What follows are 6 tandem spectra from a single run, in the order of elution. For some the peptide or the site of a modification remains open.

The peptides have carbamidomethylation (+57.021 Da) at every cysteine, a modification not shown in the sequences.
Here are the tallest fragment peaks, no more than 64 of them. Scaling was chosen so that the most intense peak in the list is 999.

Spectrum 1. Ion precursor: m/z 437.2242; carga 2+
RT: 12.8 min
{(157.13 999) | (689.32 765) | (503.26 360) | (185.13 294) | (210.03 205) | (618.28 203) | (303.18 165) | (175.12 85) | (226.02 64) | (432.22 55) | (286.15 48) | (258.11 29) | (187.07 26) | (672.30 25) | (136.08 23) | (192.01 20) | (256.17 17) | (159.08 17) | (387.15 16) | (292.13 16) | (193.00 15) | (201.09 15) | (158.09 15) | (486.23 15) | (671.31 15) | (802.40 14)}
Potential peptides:
  ALAEGQ[+0.9840]QR, 0.98
Cleavages seen: 6 of 7; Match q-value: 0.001; Protein: Enhancer of mRNA-decapping protein 4 (Edc4, Q3UJB9); Location: 1013-1020; Taxon: Mus musculus; Neutral mass: 872.434 Da
Ions assigned:
{(157.13 999) "a_2" | (689.32 765) "y_6" | (503.26 360) "?" | (185.13 294) "b_2" | (210.03 205) "?" | (618.28 203) "y_5" | (303.18 165) "y_2" | (175.12 85) "y_1" | (226.02 64) "?" | (432.22 55) "y_3" | (286.15 48) "y_2-NH3" | (258.11 29) "int Q[+0.9840]Q" | (187.07 26) "int EG" | (672.30 25) "y_6-NH3" | (136.08 23) "?" | (192.01 20) "?" | (256.17 17) "b_3" | (159.08 17) "int EG-CO" | (387.15 16) "int AEGQ[+0.9840]" | (292.13 16) "?" | (193.00 15) "?" | (201.09 15) "int AE" | (158.09 15) "y_1-NH3" | (486.23 15) "?" | (671.31 15) "y_6-H2O" | (802.40 14) "y_7"}

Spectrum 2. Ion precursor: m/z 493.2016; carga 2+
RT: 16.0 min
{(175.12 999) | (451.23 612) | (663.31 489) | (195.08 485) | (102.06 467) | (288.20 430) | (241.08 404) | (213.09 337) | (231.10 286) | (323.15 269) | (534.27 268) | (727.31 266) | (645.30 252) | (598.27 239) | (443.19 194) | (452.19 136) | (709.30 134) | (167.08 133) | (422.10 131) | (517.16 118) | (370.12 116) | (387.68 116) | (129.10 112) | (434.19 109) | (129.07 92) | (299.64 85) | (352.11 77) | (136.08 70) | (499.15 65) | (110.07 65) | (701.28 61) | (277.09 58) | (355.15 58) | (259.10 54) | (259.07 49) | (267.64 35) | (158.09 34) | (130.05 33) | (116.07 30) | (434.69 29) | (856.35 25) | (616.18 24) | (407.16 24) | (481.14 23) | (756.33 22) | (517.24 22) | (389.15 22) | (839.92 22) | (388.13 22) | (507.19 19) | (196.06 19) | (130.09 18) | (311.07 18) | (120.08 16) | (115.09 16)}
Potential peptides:
  EEEM[+15.9949]M[+31.9898]IR, 0.90
Cleavages seen: 6 of 6; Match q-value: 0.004; Protein: Splicing factor, proline- and glutamine-rich (Sfpq, Q8VIJ6); Location: 567-573; Taxon: Mus musculus; Neutral mass: 984.389 Da
Ions assigned:
{(175.12 999) "y_1" | (451.23 612) "y_3" | (663.31 489) "y_5-CH4SO" | (195.08 485) "?" | (102.06 467) "a_1" | (288.20 430) "y_2" | (241.08 404) "b_2-H2O" | (213.09 337) "?" | (231.10 286) "a_2" | (323.15 269) "?" | (534.27 268) "y_4-CH4SO" | (727.31 266) "y_5" | (645.30 252) "?" | (598.27 239) "y_4" | (443.19 194) "?" | (452.19 136) "?" | (709.30 134) "y_5-H2O" | (167.08 133) "?" | (422.10 131) "?" | (517.16 118) "b_4-H2O" | (370.12 116) "b_3-H2O" | (387.68 116) "?" | (129.10 112) "?" | (434.19 109) "?" | (129.07 92) "?" | (299.64 85) "y_4^2+" | (352.11 77) "?" | (136.08 70) "?" | (499.15 65) "?" | (110.07 65) "?" | (701.28 61) "?" | (277.09 58) "int EM[+15.9949]" | (355.15 58) "y_5-H2O^2+" | (259.10 54) "b_2" | (259.07 49) "int EM[+15.9949]-H2O" | (267.64 35) "y_4-CH4SO^2+" | (158.09 34) "y_1-NH3" | (130.05 33) "?" | (116.07 30) "?" | (434.69 29) "?" | (856.35 25) "y_6" | (616.18 24) "?" | (407.16 24) "?" | (481.14 23) "?" | (756.33 22) "?" | (517.24 22) "?" | (389.15 22) "?" | (839.92 22) "?" | (388.13 22) "?" | (507.19 19) "?" | (196.06 19) "?" | (130.09 18) "?" | (311.07 18) "int M[+15.9949]M[+31.9898]" | (120.08 16) "?" | (115.09 16) "?"}

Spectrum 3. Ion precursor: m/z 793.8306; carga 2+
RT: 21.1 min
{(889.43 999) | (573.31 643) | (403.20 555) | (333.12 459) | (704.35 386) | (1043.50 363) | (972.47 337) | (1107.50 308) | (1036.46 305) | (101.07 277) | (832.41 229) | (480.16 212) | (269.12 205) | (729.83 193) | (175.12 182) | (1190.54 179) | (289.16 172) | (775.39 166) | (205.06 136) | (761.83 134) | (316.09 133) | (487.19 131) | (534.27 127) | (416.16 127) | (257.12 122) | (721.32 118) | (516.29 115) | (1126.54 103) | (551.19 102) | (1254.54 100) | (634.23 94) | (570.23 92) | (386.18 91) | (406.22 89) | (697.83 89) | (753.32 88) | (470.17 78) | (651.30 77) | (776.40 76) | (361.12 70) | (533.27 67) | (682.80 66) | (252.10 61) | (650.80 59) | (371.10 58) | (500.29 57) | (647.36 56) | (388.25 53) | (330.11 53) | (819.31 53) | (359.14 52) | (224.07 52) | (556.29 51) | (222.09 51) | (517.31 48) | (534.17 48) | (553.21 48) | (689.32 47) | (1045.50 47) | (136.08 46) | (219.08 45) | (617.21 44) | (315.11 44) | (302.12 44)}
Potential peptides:
  MGQM[+31.9898]AM[+15.9949]GGAMGINNR, 0.80
  M[+31.9898]GQMAM[+15.9949]GGAMGINNR, 0.10
Protein: Non-POU domain-containing octamer-binding protein (Nono, Q99K48); Location: 386-400; Taxon: Mus musculus; Neutral mass: 1585.647 Da
Ions assigned (first sequence):
{(889.43 999) "y_9" | (573.31 643) "y_5" | (403.20 555) "y_3" | (333.12 459) "int AM[+15.9949]GG" | (704.35 386) "y_6" | (1043.50 363) "y_11-CH4SO" | (972.47 337) "y_10-CH4SO" | (1107.50 308) "y_11" | (1036.46 305) "y_10" | (101.07 277) "Q immonium" | (832.41 229) "y_8" | (480.16 212) "b_4" | (269.12 205) "?" | (729.83 193) "?" | (175.12 182) "y_1" | (1190.54 179) "?" | (289.16 172) "y_2" | (775.39 166) "y_7" | (205.06 136) "int M[+15.9949]G" | (761.83 134) "prec-CH4SO^2+" | (316.09 133) "?" | (487.19 131) "?" | (534.27 127) "?" | (416.16 127) "?" | (257.12 122) "?" | (721.32 118) "?" | (516.29 115) "y_4" | (1126.54 103) "?" | (551.19 102) "b_5" | (1254.54 100) "?" | (634.23 94) "b_6-CH4SO" | (570.23 92) "?" | (386.18 91) "y_3-NH3" | (406.22 89) "?" | (697.83 89) "?" | (753.32 88) "?" | (470.17 78) "?" | (651.30 77) "?" | (776.40 76) "?" | (361.12 70) "?" | (533.27 67) "?" | (682.80 66) "?" | (252.10 61) "?" | (650.80 59) "?" | (371.10 58) "?" | (500.29 57) "?" | (647.36 56) "?" | (388.25 53) "?" | (330.11 53) "?" | (819.31 53) "b_9-CH4SO" | (359.14 52) "?" | (224.07 52) "?" | (556.29 51) "?" | (222.09 51) "?" | (517.31 48) "?" | (534.17 48) "b_5-NH3" | (553.21 48) "?" | (689.32 47) "?" | (1045.50 47) "?" | (136.08 46) "?" | (219.08 45) "int AM[+15.9949]" | (617.21 44) "?" | (315.11 44) "?" | (302.12 44) "?"}

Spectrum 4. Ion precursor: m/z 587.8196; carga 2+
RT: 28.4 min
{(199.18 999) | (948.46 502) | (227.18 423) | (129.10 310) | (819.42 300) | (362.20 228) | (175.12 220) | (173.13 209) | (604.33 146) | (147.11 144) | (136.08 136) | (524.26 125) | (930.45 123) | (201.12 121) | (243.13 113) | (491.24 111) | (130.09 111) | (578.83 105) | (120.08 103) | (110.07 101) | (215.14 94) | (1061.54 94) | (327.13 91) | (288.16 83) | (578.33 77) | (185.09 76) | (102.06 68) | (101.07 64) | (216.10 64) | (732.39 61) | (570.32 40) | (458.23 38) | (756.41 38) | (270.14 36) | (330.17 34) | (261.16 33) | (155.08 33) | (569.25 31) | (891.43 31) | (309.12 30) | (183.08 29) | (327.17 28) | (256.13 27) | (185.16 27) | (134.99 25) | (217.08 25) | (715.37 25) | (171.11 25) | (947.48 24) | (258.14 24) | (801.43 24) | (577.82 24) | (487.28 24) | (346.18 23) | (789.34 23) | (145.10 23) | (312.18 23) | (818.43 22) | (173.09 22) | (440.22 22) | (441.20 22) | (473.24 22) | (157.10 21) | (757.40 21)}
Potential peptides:
  LLESQLQ[+0.9840]SQK, 0.98
Cleavages seen: 8 of 9; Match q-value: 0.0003; Protein: Unconventional myosin-Va (Myo5a, Q99104); Location: 1321-1330; Taxon: Mus musculus; Neutral mass: 1173.625 Da
Ions assigned:
{(199.18 999) "a_2" | (948.46 502) "y_8" | (227.18 423) "b_2" | (129.10 310) "y_1-H2O" | (819.42 300) "y_7" | (362.20 228) "y_3" | (175.12 220) "?" | (173.13 209) "?" | (604.33 146) "y_5" | (147.11 144) "y_1" | (136.08 136) "?" | (524.26 125) "?" | (930.45 123) "y_8-H2O" | (201.12 121) "?" | (243.13 113) "int LE" | (491.24 111) "y_4" | (130.09 111) "y_1-NH3" | (578.83 105) "?" | (120.08 103) "?" | (110.07 101) "?" | (215.14 94) "int LE-CO" | (1061.54 94) "y_9" | (327.13 91) "?" | (288.16 83) "?" | (578.33 77) "?" | (185.09 76) "?" | (102.06 68) "E immonium" | (101.07 64) "Q immonium" | (216.10 64) "int SQ" | (732.39 61) "y_6" | (570.32 40) "?" | (458.23 38) "int LESQ" | (756.41 38) "?" | (270.14 36) "?" | (330.17 34) "int LES" | (261.16 33) "?" | (155.08 33) "?" | (569.25 31) "?" | (891.43 31) "?" | (309.12 30) "?" | (183.08 29) "?" | (327.17 28) "?" | (256.13 27) "?" | (185.16 27) "?" | (134.99 25) "?" | (217.08 25) "int ES" | (715.37 25) "?" | (171.11 25) "?" | (947.48 24) "?" | (258.14 24) "y_2-NH3" | (801.43 24) "?" | (577.82 24) "?" | (487.28 24) "?" | (346.18 23) "?" | (789.34 23) "?" | (145.10 23) "?" | (312.18 23) "?" | (818.43 22) "?" | (173.09 22) "?" | (440.22 22) "?" | (441.20 22) "?" | (473.24 22) "y_4-H2O" | (157.10 21) "?" | (757.40 21) "?"}

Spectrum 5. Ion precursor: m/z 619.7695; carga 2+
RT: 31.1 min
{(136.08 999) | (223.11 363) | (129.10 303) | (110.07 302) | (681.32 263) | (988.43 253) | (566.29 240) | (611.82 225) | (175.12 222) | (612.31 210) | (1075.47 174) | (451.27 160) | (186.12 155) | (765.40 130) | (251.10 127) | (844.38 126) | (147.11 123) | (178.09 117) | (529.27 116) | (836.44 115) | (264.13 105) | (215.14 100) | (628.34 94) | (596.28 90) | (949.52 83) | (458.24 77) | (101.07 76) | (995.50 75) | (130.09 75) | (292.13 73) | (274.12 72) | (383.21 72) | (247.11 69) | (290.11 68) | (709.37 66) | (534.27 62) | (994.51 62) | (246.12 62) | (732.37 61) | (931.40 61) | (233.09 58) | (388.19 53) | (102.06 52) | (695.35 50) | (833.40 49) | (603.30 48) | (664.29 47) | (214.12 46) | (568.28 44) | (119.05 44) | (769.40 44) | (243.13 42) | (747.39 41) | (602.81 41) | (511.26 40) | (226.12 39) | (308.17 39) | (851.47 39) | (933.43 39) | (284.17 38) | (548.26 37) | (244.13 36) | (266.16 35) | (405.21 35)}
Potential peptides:
  YSGSYN[+0.9840]DYLR, 0.99
Cleavages seen: 7 of 9; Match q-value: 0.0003; Protein: RNA-binding protein 14 (Rbm14, Q8C2Q3); Location: 648-657; Taxon: Mus musculus; Neutral mass: 1237.524 Da
Ions assigned:
{(136.08 999) "Y immonium" | (223.11 363) "a_2" | (129.10 303) "?" | (110.07 302) "?" | (681.32 263) "y_5" | (988.43 253) "y_8" | (566.29 240) "y_4" | (611.82 225) "?" | (175.12 222) "y_1" | (612.31 210) "?" | (1075.47 174) "y_9" | (451.27 160) "y_3" | (186.12 155) "?" | (765.40 130) "?" | (251.10 127) "b_2" | (844.38 126) "y_6" | (147.11 123) "?" | (178.09 117) "?" | (529.27 116) "?" | (836.44 115) "?" | (264.13 105) "?" | (215.14 100) "?" | (628.34 94) "?" | (596.28 90) "?" | (949.52 83) "?" | (458.24 77) "?" | (101.07 76) "?" | (995.50 75) "?" | (130.09 75) "?" | (292.13 73) "?" | (274.12 72) "?" | (383.21 72) "?" | (247.11 69) "?" | (290.11 68) "b_3-H2O" | (709.37 66) "?" | (534.27 62) "?" | (994.51 62) "?" | (246.12 62) "?" | (732.37 61) "?" | (931.40 61) "?" | (233.09 58) "b_2-H2O" | (388.19 53) "?" | (102.06 52) "?" | (695.35 50) "?" | (833.40 49) "?" | (603.30 48) "?" | (664.29 47) "y_5-NH3" | (214.12 46) "?" | (568.28 44) "?" | (119.05 44) "?" | (769.40 44) "?" | (243.13 42) "?" | (747.39 41) "?" | (602.81 41) "?" | (511.26 40) "?" | (226.12 39) "?" | (308.17 39) "?" | (851.47 39) "?" | (933.43 39) "?" | (284.17 38) "?" | (548.26 37) "?" | (244.13 36) "?" | (266.16 35) "?" | (405.21 35) "?"}

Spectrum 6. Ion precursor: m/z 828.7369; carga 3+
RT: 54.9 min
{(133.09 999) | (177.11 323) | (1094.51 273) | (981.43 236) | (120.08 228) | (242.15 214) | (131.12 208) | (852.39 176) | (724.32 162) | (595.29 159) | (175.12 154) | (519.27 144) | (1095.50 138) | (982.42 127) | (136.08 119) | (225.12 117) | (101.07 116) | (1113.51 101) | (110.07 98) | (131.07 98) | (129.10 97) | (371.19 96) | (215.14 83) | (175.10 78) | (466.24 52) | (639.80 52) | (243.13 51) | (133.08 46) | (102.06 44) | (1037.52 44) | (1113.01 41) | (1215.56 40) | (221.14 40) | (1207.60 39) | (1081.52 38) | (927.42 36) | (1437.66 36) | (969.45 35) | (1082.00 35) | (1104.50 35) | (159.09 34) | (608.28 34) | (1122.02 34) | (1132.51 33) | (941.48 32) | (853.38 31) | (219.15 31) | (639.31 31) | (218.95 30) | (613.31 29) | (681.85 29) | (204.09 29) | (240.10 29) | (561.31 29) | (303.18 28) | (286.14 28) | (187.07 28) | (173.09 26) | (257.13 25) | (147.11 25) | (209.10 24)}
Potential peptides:
  LQQ[+0.9840]LFNHTM[+15.9949]FILEQEEYQR, 0.95
Cleavages seen: 12 of 18; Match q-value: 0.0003; Neutral mass: 2483.189 Da
Ions assigned:
{(133.09 999) "?" | (177.11 323) "?" | (1094.51 273) "y_8" | (981.43 236) "y_7" | (120.08 228) "F immonium" | (242.15 214) "b_2" | (131.12 208) "?" | (852.39 176) "y_6" | (724.32 162) "y_5" | (595.29 159) "y_4" | (175.12 154) "y_1" | (519.27 144) "?" | (1095.50 138) "?" | (982.42 127) "?" | (136.08 119) "Y immonium" | (225.12 117) "b_2-NH3" | (101.07 116) "Q immonium" | (1113.51 101) "b_9-NH3" | (110.07 98) "H immonium" | (131.07 98) "?" | (129.10 97) "?" | (371.19 96) "b_3" | (215.14 83) "int Q[+0.9840]L-CO" | (175.10 78) "?" | (466.24 52) "y_3" | (639.80 52) "?" | (243.13 51) "int Q[+0.9840]L" | (133.08 46) "?" | (102.06 44) "E immonium" | (1037.52 44) "?" | (1113.01 41) "y_17-H2O^2+" | (1215.56 40) "?" | (221.14 40) "?" | (1207.60 39) "y_9" | (1081.52 38) "?" | (927.42 36) "y_14^2+" | (1437.66 36) "?" | (969.45 35) "?" | (1082.00 35) "?" | (1104.50 35) "?" | (159.09 34) "?" | (608.28 34) "?" | (1122.02 34) "y_17^2+" | (1132.51 33) "?" | (941.48 32) "?" | (853.38 31) "?" | (219.15 31) "?" | (639.31 31) "b_10^2+" | (218.95 30) "?" | (613.31 29) "?" | (681.85 29) "?" | (204.09 29) "?" | (240.10 29) "?" | (561.31 29) "?" | (303.18 28) "y_2" | (286.14 28) "?" | (187.07 28) "?" | (173.09 26) "?" | (257.13 25) "?" | (147.11 25) "?" | (209.10 24) "?"}

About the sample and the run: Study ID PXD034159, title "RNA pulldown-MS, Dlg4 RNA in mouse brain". The biological material was derived from Mus musculus. Adult mouse brain lysate incubated with 5'-biotin RNA probes (A or m6A) on streptavidin-agarose, washed, eluted with free biotin; LC-MS/MS on Q Exactive HF, some runs by MudPIT. Sample details: material: brain lysate; extract: RNA pulldown eluate (biotin elution). Digest: trypsin. Instrument of acquisition: Q Exactive HF.